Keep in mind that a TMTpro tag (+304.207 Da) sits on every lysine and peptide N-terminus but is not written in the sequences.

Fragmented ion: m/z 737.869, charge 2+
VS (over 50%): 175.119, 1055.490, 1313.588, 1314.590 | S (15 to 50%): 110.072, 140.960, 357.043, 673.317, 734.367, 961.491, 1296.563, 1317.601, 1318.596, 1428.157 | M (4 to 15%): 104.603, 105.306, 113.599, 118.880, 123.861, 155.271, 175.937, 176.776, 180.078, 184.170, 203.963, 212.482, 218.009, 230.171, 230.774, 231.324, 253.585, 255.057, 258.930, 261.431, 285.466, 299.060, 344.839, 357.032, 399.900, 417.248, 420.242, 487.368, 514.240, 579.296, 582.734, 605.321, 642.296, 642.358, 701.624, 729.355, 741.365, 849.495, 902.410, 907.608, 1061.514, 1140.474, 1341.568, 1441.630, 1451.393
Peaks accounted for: y1 +R at 175.119 | y4 +HSD at 514.240 | y5 +Q at 642.296 | y6 +V at 741.365 | y9 +GQE at 1055.490 | b1 +D at 420.242 | b3 +GQ at 605.321 | b4 +E at 734.367 | b6 +VQ at 961.491 | parent-NH3^2+ at 729.355 | imm H at 110.072
Peptide call: DGQEVQHSDR
ID confidence: 98%
Runners-up: none found
Modified residues: only the fixed ones
Formula: C53[13C]7H96N18[15N]2O23
Theoretical neutral mass: 1473.7133 Da
Explained intensity: 32%
Taxon: Mus musculus
Measured neutral mass: 1473.723 Da
Stretches of unproven order: G2-Q3, H7-D9

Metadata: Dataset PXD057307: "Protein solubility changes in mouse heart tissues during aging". organism=Mus musculus. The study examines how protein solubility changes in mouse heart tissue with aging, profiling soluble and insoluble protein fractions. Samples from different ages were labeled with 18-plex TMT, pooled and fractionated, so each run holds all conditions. Experimental condition: material: heart tissue; fraction: 40. Digest: trypsin. Setup: Q Exactive HF, HCD.